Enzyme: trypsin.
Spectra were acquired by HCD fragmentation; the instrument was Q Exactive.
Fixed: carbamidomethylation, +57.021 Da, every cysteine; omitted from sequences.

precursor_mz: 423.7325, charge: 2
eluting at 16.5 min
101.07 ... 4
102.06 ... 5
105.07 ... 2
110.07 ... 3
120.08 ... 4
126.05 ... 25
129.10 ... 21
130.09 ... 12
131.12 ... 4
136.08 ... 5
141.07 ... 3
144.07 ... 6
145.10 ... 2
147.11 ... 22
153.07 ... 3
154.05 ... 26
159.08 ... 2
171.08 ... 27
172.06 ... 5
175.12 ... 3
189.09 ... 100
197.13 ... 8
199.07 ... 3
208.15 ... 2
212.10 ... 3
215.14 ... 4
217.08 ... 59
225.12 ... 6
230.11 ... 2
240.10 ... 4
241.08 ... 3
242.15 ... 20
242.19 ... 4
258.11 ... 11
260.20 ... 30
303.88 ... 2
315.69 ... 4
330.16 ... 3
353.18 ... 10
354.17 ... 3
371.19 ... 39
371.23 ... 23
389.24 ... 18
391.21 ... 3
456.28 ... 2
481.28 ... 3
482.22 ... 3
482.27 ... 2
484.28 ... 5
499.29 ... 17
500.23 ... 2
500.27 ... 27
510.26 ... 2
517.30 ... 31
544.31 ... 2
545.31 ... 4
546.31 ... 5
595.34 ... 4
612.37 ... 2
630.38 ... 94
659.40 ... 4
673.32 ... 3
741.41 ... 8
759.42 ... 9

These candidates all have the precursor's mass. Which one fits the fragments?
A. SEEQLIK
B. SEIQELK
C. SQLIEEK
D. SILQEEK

Selected: B, SEIQELK. How many b and y ions does each candidate match? 6 for A, 9 for B, 2 for C and 2 for D.

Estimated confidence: very strong, 99%
What each peak is:
  101.07 imm(Q)
  102.06 imm(E)
  129.10 y(1)-H2O
  130.09 y(1)-NH3
  147.11 y(1)
  189.09 a(2)
  199.07 b(2)-H2O
  217.08 b(2)
  230.11 QE-CO internal
  240.10 QE-H2O internal
  242.15 IQ internal
  242.19 y(2)-H2O
  258.11 QE internal
  260.20 y(2)
  315.69 y(5)++
  330.16 b(3)
  353.18 EIQ-H2O internal
  371.19 EIQ internal
  371.23 y(3)-H2O
  389.24 y(3)
  484.28 IQEL internal
  499.29 y(4)-H2O
  500.23 EIQE internal
  500.27 y(4)-NH3
  517.30 y(4)
  612.37 y(5)-H2O
  630.38 y(5)
  741.41 y(6)-H2O
  759.42 y(6)